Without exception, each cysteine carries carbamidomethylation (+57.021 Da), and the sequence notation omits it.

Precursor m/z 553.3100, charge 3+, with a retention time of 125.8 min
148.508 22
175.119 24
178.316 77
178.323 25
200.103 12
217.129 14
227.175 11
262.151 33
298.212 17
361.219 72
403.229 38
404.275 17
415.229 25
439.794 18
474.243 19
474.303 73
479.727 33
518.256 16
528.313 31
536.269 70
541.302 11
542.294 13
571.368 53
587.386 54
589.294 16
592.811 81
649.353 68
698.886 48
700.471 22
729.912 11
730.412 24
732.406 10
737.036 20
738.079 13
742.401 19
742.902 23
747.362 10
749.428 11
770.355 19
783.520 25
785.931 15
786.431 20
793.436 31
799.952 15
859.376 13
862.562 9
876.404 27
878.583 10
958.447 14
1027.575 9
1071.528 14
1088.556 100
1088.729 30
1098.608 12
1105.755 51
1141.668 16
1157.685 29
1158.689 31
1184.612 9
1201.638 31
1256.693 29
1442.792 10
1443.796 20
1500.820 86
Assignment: AQVSDASAEVLLLVSR
Confidence in the match: secure, 99%
Mods: none | Formula: C71H124N20O25 | Theoretical neutral mass: 1656.9046 Da | Error: +2.1 ppm | Matched intensity: 52% | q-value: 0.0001 | Measured neutral mass: 1656.908 Da | Order not fixed by the main ion series: V3-S4, S7-A8
Assignments:
148.508 22 "?"
175.119 24 "y1"
178.316 77 "?"
178.323 25 "?"
200.103 12 "b2"
217.129 14 "c2"
227.175 11 "LL internal"
262.151 33 "y2"
298.212 17 "?"
361.219 72 "y3"
403.229 38 "c4"
404.275 17 "?"
415.229 25 "?"
439.794 18 "?"
474.243 19 "?"
474.303 73 "y4"
479.727 33 "?"
518.256 16 "c5"
528.313 31 "?"
536.269 70 "?"
541.302 11 "?"
542.294 13 "?"
571.368 53 "z5"
587.386 54 "y5"
589.294 16 "c6"
592.811 81 "?"
649.353 68 "?"
698.886 48 "?"
700.471 22 "y6"
729.912 11 "y14²⁺"
730.412 24 "?"
732.406 10 "?"
737.036 20 "?"
738.079 13 "?"
742.401 19 "?"
742.902 23 "?"
747.362 10 "c8"
749.428 11 "?"
770.355 19 "?"
783.520 25 "z7"
785.931 15 "z15²⁺"
786.431 20 "z15²⁺+i"
793.436 31 "?"
799.952 15 "?"
859.376 13 "b9"
862.562 9 "?"
876.404 27 "c9"
878.583 10 "?"
958.447 14 "b10"
1027.575 9 "?"
1071.528 14 "b11"
1088.556 100 "c11"
1088.729 30 "?"
1098.608 12 "?"
1105.755 51 "?"
1141.668 16 "z11"
1157.685 29 "y11"
1158.689 31 "y11+i"
1184.612 9 "b12"
1201.638 31 "c12"
1256.693 29 "z12"
1442.792 10 "z14"
1443.796 20 "z14+H"
1500.820 86 "c15"

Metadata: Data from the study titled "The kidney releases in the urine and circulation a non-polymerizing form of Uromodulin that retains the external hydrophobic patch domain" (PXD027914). Sample details: organism: Homo sapiens; method: Orbitrap Fusion Lumos, trypsin digest, EThcD. Enzyme used for proteolysis: trypsin. Ion dissociation was performed by EThcD.